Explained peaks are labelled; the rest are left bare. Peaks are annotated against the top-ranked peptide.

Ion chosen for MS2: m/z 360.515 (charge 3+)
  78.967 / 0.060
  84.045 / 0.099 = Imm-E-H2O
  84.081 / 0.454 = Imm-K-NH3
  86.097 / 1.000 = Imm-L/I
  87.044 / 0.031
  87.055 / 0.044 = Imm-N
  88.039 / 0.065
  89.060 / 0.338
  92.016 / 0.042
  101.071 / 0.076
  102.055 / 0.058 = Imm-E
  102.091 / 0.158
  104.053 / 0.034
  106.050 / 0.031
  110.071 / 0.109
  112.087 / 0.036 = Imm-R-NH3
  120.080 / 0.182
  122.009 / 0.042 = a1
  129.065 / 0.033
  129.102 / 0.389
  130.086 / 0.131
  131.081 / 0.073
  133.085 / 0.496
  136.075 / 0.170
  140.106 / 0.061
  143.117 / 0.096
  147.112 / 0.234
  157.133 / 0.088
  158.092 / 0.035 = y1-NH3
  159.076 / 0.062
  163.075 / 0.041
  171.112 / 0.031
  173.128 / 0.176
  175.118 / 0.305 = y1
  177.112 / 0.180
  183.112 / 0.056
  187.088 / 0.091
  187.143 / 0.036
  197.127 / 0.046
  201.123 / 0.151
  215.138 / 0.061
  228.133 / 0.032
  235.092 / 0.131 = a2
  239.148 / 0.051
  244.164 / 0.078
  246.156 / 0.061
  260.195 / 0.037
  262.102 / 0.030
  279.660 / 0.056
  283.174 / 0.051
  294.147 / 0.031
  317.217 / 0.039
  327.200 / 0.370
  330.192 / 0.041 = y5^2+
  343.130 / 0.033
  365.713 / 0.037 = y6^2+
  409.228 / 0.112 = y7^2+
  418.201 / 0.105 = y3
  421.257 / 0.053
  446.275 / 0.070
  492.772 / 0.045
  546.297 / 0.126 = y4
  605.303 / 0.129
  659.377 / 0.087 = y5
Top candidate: C(+45.99)LSALKNER (confidence 99%)
Chemical formula: C43H78N14O14S2
Monoisotopic mass: 1078.5263 Da
Share of listed intensity explained: 35%
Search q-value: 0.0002
Protein: 6-phosphogluconate dehydrogenase, decarboxylating 1 (GND1, P38720)
Precursor neutral mass: 1078.523 Da
Residues whose order the peaks leave open: C1-L2, N7-E8

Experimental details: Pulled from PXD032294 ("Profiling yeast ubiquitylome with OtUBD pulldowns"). Sample organism: Saccharomyces cerevisiae. Sample conditions: material: whole cell lysate, affinity pulldown eluate; medium: YPD; time: mid-exponential phase. Proteolysis was carried out with trypsin. The spectra were recorded on Q Exactive.